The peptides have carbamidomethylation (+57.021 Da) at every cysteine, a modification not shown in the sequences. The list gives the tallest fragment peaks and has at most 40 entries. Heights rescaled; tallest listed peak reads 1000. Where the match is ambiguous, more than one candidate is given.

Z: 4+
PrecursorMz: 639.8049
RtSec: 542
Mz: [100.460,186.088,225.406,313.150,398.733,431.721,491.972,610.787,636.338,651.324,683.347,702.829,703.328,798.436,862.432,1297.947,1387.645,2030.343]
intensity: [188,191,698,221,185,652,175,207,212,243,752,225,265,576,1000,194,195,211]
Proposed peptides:
* ANQHTVKEDAGSPSQGSPETM(+15.99)QLK [toss-up]
Measured neutral mass: 2555.190 Da
Peak annotations:
y5 636.338
y7 862.432
y7++ 431.721
y13++ 703.328
b2 186.088
b6 651.324
y7-CH4SO 798.436
y13-H2O 1387.645
b12-H2O++ 610.787
b14-H2O++ 702.829
internal PSQ 313.150

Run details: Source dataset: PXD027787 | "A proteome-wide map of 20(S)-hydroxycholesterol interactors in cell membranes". The sample analysed here came from Mus musculus. Experimental condition: strain: NIH3T3; material: cell lysate; extract: biotinylated 20(S)-hydroxycholesterol probe pulldown. Proteins were digested with trypsin. Ion dissociation was performed by HCD.